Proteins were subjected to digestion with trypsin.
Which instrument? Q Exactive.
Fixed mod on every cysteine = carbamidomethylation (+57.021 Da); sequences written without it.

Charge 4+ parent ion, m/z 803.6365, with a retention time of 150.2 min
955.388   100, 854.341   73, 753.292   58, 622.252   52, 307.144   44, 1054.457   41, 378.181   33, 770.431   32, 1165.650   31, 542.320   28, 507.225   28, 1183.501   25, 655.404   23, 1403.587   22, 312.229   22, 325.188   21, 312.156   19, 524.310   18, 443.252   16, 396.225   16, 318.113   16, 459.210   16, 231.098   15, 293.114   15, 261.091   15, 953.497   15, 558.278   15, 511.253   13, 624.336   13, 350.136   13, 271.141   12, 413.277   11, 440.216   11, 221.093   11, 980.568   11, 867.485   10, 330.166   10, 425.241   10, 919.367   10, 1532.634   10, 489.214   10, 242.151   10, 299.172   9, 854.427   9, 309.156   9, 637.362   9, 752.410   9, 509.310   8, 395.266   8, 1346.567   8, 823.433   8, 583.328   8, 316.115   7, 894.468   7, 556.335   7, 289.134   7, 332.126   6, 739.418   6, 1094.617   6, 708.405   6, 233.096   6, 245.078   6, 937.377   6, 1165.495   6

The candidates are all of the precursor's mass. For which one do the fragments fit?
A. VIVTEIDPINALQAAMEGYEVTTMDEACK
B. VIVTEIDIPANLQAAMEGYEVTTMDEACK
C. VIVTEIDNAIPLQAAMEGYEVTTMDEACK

VIVTEIDPINALQAAMEGYEVTTMDEACK, choice A.

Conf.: confident, 99%
What each peak is:
y(2): 307.144
y(3): 378.181
y(4): 507.225
y(5): 622.252
y(6): 753.292
y(7): 854.341
y(8): 955.388
y(9): 1054.457
y(10): 1183.501
y(11): 1346.567
y(12): 1403.587
y(13): 1532.634
b(3): 312.229
b(4): 413.277
b(5): 542.320
b(6): 655.404
b(7): 770.431
b(8): 867.485
b(9): 980.568
b(10): 1094.617
b(11): 1165.650
y(2)-18: 289.134
y(4)-18: 489.214
y(8)-18: 937.377
y(10)-18: 1165.495
b(4)-18: 395.266
b(5)-18: 524.310
int. GY: 221.093
int. TE: 231.098
int. TM: 233.096
int. LQ: 242.151
int. DE: 245.078
int. ME: 261.091
int. QAA: 271.141
int. YE: 293.114
int. INA: 299.172
int. VTE-18: 312.156
int. DEA: 316.115
int. MEG: 318.113
int. PIN: 325.188
int. VTE: 330.166
int. AME: 332.126
int. EGY: 350.136
int. PINA: 396.225
int. DPIN: 440.216
int. IVTE: 443.252
int. TEID: 459.210
int. PINAL: 509.310